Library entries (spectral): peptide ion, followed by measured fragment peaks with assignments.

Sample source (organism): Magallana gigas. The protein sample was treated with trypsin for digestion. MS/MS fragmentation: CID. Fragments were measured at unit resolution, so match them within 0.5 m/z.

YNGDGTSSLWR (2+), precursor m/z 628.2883
278.27 67 b2
361.34 77 y2
433.29 31 b4-NH3
449.02 340
450.08 87
474.38 37 y3
489.64 36
490.37 94
498.53 57
507.47 140
527.53 87
535.57 68
540.70 41
547.02 48
561.43 59 y4
573.40 148
583.36 37
584.48 32
585.47 32
591.34 114 b6-NH3
592.31 44 b6-NH3 isotope
593.21 41
594.41 45
595.54 37
597.10 36
602.09 70
606.19 49
607.29 29
609.55 80
610.62 409
611.39 155
615.29 71
616.51 153
618.72 314
619.52 999 precursor-H2O(2+)
620.38 88
643.51 50
647.02 42
648.41 119 y5
649.38 41 y5 isotope
652.43 36
688.60 30
697.28 63
723.30 82
724.26 43
737.51 35
738.45 61
749.54 48 y6
781.62 39
806.49 141 y7
807.60 69 y7 isotope
815.76 42
817.00 55
834.64 51
861.55 30
896.47 35
897.52 59
941.48 79
942.46 32
978.51 235 y9
979.48 96 y9 isotope
1013.48 82
1014.53 42
1145.44 38
Chance of being right: 0.99